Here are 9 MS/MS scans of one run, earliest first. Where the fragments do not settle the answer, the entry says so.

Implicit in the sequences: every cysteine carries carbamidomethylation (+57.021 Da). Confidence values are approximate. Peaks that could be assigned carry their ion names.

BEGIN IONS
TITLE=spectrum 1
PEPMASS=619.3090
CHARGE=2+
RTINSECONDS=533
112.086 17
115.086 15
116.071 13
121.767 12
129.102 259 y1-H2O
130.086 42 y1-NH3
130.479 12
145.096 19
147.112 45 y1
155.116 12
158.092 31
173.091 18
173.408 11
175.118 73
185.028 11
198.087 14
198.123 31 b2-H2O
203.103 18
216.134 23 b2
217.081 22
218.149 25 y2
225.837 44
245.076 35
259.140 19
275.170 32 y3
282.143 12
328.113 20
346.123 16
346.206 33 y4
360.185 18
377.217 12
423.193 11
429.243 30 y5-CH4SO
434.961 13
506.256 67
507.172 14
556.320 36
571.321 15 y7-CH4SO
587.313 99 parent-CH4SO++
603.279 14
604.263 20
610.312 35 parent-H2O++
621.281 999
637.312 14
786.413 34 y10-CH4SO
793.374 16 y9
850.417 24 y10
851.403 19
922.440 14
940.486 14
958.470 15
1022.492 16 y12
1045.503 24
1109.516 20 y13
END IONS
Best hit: KSTAGSAAAM(ox)AGAK (confidence 90%)
Mass error: -7.9 ppm | Explained intensity: 31%

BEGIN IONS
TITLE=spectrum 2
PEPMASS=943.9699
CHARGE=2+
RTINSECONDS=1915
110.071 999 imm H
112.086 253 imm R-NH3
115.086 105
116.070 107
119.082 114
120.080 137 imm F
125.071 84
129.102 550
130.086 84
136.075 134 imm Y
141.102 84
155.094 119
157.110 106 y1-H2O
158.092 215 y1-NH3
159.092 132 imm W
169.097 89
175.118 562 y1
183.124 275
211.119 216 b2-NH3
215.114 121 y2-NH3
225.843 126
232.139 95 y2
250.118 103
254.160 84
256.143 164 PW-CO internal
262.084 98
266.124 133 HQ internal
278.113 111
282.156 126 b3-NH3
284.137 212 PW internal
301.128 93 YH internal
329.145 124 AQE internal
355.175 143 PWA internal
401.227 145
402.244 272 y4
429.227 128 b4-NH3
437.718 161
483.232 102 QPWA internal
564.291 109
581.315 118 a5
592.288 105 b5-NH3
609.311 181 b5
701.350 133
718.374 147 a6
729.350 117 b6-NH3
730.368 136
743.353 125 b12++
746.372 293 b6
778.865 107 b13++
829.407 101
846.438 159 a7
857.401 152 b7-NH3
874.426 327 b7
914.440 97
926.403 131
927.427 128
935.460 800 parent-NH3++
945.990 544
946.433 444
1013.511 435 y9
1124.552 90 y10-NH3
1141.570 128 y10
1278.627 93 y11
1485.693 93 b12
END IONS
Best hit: RAAFYHQPWAQEAVGR (confidence 90%)
Mass error: -4.4 ppm | Explained intensity: 65%

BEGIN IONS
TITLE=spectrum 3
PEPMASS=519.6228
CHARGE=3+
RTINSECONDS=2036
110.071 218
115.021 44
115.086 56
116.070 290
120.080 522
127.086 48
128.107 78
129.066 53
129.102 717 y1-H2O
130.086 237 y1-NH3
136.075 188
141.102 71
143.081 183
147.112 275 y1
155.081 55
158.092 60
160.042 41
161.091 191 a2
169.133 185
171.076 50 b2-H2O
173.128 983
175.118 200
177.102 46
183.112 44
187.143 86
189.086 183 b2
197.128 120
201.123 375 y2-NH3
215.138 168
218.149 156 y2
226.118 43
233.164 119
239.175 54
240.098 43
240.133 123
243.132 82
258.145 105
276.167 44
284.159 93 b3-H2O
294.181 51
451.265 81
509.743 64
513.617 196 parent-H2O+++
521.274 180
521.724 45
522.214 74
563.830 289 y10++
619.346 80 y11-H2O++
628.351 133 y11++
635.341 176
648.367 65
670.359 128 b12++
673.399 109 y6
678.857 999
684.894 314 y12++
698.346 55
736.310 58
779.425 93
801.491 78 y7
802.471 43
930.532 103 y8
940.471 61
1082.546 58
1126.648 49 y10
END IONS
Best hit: STLEPVEKALRDAK (confidence 99%)
Mass error: -6.7 ppm | Explained intensity: 37%

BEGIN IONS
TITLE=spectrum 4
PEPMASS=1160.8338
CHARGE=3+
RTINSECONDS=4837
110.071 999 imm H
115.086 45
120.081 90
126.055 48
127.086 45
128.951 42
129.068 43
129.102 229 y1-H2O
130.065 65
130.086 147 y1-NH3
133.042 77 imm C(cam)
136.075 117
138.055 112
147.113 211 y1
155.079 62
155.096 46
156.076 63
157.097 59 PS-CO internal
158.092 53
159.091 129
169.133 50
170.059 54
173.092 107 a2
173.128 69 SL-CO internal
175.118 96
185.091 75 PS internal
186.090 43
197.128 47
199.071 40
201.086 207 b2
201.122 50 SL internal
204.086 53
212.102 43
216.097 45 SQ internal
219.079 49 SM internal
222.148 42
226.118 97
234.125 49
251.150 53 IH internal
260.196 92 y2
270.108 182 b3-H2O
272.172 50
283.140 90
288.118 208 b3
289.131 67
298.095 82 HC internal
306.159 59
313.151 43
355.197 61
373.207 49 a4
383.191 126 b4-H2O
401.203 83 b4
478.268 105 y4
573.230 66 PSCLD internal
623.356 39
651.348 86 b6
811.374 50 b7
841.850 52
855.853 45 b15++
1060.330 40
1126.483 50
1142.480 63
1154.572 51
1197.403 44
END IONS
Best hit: AESLIHCSQCENSGHPSCLDM(ox)TMELVSMIK (confidence 50%) / AESLIHCSQCENSGHPSCLDMTM(ox)ELVSMIK (confidence 40%)
These differ only in where the modification sits.

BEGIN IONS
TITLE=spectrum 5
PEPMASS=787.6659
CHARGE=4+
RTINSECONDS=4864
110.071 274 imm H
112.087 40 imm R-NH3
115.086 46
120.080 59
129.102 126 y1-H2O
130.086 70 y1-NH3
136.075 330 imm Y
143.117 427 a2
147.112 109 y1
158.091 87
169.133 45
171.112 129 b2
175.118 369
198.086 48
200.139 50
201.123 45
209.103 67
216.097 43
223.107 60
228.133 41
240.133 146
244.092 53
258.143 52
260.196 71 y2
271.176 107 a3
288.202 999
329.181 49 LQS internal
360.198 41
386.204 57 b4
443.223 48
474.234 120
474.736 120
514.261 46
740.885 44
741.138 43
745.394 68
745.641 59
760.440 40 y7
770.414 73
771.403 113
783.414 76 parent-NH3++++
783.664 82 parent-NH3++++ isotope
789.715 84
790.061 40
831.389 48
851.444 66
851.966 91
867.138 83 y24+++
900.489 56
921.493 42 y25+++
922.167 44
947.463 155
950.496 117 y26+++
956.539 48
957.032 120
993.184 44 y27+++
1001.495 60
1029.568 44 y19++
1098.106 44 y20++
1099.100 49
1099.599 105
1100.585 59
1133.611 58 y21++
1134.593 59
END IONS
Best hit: GLQSYYAVAHAVTERVDKQSALMVNGVLK (confidence 90%)
Mass error: -6.4 ppm | Explained intensity: 37%

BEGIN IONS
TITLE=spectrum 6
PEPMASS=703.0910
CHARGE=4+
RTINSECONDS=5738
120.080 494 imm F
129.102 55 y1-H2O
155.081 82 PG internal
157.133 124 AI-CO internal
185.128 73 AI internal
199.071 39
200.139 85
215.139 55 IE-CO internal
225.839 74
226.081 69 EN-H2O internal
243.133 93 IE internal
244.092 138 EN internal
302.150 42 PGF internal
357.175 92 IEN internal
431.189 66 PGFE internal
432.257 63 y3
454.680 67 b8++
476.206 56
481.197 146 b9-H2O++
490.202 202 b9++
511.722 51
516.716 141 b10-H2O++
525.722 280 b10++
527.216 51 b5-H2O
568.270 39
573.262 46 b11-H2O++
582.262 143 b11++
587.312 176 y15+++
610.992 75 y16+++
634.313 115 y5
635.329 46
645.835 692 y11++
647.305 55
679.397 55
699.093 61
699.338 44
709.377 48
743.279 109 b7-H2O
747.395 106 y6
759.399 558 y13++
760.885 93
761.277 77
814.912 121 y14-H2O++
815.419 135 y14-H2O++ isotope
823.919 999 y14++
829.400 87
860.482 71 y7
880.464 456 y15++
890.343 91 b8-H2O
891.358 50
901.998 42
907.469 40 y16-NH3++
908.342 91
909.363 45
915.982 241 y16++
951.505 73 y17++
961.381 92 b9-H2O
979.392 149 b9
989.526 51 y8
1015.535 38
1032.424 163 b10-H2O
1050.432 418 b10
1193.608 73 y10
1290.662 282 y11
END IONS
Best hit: EDGKDSEFAAIENLPGFELLSDREK (confidence 99%)
Mass error: -3.7 ppm | Explained intensity: 87%

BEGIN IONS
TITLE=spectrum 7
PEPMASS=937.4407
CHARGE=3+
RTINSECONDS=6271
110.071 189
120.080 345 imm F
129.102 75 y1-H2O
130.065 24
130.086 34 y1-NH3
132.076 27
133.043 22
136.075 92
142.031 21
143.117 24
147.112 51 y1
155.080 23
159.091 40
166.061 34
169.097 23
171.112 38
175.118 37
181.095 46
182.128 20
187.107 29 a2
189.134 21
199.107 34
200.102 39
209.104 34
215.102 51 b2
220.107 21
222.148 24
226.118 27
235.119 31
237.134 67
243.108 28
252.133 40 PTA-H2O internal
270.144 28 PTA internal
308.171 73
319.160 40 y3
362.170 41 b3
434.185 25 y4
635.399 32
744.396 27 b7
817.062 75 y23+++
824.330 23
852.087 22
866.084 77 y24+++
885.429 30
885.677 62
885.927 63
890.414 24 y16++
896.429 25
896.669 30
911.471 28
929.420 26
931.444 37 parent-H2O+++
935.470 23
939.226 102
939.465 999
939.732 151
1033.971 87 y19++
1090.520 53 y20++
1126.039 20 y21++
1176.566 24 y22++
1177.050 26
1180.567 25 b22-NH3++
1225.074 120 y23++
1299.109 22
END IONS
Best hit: VDFPTAIGMVVERDDGSTLMEIDGDK (confidence 90%)
Mass error: -5.2 ppm | Explained intensity: 33%

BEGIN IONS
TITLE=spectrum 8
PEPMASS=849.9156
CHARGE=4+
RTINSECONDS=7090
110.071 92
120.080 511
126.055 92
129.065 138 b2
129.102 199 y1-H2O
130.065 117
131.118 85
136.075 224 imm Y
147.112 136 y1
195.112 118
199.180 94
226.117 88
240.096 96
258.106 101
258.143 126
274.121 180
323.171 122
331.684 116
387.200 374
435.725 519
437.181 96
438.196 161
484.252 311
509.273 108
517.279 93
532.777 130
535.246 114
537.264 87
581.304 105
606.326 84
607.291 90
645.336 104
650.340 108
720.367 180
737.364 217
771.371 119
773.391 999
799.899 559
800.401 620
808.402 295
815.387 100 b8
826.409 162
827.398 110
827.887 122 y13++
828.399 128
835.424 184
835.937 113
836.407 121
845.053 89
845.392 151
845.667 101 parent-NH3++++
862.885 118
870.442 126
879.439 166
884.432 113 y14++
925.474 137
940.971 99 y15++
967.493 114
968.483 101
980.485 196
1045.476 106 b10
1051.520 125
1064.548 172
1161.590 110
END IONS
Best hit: GASAGREWTEQETLLLLEALEMYKDDWNK (confidence 90%)
Mass error: -0.3 ppm | Explained intensity: 12%
Likely also present: LCYVALDFEQEMATAASSSSLEK/3 at m/z 850.73, with b2 274.121, b3 437.181, b5 607.291, y7 737.364, y8 808.402, y9 879.439, y10 980.485, y11 1051.520

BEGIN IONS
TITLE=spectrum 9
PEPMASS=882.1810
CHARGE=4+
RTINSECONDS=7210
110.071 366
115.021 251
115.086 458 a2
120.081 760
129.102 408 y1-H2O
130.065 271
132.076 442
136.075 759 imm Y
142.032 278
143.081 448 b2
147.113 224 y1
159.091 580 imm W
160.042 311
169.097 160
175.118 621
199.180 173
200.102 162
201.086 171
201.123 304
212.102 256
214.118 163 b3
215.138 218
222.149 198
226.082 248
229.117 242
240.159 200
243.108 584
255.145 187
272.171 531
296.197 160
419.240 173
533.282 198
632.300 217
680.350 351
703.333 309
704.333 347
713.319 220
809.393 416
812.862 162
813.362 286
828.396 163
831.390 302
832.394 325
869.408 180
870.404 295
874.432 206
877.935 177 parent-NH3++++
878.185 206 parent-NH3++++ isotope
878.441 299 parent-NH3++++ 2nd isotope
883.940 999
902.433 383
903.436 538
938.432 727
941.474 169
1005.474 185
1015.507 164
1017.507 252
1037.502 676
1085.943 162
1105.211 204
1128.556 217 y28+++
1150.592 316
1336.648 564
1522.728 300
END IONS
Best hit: AAASATREWTEQETLLLLEALEMYKDDWNK (confidence 60%) / something unlisted (confidence 40%)
Likely also present: NQWGEIVEEFNFPR/2 at m/z 882.92, with y1 175.118, b2 243.108, y2 272.171, y3 419.240, y4 533.282, y5 680.350, y6 809.393, y7 938.432, y8 1037.502, y9 1150.592, y11 1336.648, y12 1522.728

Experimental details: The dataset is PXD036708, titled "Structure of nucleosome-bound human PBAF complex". Organism of origin: Homo sapiens. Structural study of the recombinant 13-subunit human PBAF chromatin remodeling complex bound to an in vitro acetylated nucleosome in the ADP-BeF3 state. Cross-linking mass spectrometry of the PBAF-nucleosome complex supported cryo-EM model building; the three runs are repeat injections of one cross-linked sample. Sample details: strain: Expi293F; material: purified recombinant PBAF complex bound to acetylated nucleosome; treatment: DSS cross-linking with ADP-BeF3. Digestion protease: trypsin. The spectra come from Q Exactive, and fragmentation was by HCD.